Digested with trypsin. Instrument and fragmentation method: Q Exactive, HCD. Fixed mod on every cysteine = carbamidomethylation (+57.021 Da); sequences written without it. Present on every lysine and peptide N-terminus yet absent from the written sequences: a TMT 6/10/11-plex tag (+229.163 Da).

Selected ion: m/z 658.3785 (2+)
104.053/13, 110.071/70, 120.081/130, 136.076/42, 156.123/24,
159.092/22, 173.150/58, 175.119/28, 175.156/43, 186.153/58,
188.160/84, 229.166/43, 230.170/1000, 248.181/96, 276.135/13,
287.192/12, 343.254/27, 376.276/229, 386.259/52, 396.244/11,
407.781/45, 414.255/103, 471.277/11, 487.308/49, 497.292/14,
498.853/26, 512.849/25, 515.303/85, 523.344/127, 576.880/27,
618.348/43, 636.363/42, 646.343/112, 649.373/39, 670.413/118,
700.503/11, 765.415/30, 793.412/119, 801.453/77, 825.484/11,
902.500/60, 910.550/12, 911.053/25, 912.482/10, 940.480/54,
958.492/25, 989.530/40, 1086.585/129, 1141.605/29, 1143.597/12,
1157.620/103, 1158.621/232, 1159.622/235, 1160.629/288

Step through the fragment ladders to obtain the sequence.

Since the precursor at m/z 658.3785 has charge 2+, its neutral mass is 1314.742 Da.

y ions read from the C-terminal end; the starting point is water plus a proton (19.018):
y1 376.276: +357.258 = K(+229.16)
y2 523.344: +147.068 = F
y3 670.413: +147.069 = F
y4 801.453: +131.040 = M
y5 902.500: +101.047 = T
y6 989.530: +87.030 = S
Between the last y ion and the whole peptide (MH+): 326.22 = P with the terminal +229.16

Here is the b series, read from the N-terminus and starting from a proton (1.007):
b2 414.255: +413.248 = possibly P + S, after taking off the terminal +229.16 (order not shown)
b3 515.303: +101.048 = T
b4 646.343: +131.040 = M
b5 793.412: +147.069 = F
b6 940.480: +147.068 = F
Whole peptide (MH+, less water) minus the last b ion: 357.26 = K(+229.16)

This spectrum was matched to PSTMFFK, which has a computed mass of 1314.741 Da.

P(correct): 99%
Peak labels:
376.28  y1
523.34  y2
670.41  y3
801.45  y4
902.50  y5
989.53  y6
414.26  b2
515.30  b3
646.34  b4
793.41  b5
940.48  b6
396.24  b2-H2O
497.29  b3-H2O
386.26  a2
487.31  a3
618.35  a4
765.42  a5
912.48  a6
649.37  precursor-H2O++
104.05  imm M
120.08  imm F
230.17  whole tag